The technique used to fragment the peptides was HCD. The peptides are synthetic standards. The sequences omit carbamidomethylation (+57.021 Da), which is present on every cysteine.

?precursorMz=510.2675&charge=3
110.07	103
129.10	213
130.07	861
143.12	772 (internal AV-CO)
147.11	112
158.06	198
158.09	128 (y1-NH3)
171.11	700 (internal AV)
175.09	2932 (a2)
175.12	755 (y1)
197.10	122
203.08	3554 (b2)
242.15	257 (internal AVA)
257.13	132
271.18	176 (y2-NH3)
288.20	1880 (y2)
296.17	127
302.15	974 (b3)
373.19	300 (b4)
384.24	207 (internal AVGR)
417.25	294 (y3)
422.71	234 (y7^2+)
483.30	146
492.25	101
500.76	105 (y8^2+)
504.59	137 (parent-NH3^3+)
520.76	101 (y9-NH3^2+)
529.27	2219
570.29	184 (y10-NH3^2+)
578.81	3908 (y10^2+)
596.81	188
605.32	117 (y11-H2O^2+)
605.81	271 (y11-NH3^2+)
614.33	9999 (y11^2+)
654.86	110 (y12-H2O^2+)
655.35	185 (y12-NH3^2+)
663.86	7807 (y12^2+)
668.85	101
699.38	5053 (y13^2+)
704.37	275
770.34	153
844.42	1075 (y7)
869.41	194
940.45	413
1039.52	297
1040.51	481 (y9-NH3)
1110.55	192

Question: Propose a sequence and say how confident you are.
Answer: MAVAVGRPSNEELR
Assignment confidence: very high